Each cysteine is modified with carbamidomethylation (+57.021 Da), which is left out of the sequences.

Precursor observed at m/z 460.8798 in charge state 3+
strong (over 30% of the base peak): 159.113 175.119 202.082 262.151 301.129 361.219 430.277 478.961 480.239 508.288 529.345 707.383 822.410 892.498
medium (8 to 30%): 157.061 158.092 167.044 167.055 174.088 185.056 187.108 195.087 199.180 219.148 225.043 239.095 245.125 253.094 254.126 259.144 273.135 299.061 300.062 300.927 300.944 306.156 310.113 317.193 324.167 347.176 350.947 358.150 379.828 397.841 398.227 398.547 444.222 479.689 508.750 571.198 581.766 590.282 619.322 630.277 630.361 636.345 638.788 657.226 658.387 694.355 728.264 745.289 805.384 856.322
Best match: SNYGHDAQFVSR
Confidence: very high
Lower-ranked matches: -
Calculated mass: 1379.6218 Da
Neutral mass: 1379.618 Da
Annotated peaks:
ion	m/z
y1-17	158.092
VS-28 internal	159.113
a2	174.088
y1	175.119
b2-17	185.056
VS internal	187.108
GH internal	195.087
b2	202.082
y2-17	245.125
HD internal	253.094
y2	262.151
GHD internal	310.113
YGH internal	358.150
y3	361.219
y8^2+	480.239
y4	508.288
y9^2+	508.750
y10-17^2+	581.766
y10^2+	590.282
y5-17	619.322
y5	636.345
y11-17^2+	638.788
b6-17	657.226
y6	707.383
b7-17	728.264
b7	745.289
y7-17	805.384
y7	822.410
b8-17	856.322

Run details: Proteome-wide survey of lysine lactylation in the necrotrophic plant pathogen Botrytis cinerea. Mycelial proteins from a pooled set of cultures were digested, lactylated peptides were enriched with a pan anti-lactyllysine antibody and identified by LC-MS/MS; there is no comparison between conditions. Mycelia grown in YEPD, lysed in urea buffer, TCA/acetone precipitated, trypsin digested, high-pH reverse-phase fractionated, anti-lactyllysine immunoaffinity enriched; nanoLC C18 reversed-phase, Q Exactive Orbitrap data-dependent MS/MS. Experimental condition: organism: Botrytis cinerea; strain: B05.10; material: mycelium; genotype: wild type; medium: YEPD; extract: anti-lactyllysine enriched tryptic peptides. Proteins were digested with trypsin. How were the spectra acquired? On Q Exactive HF, using HCD.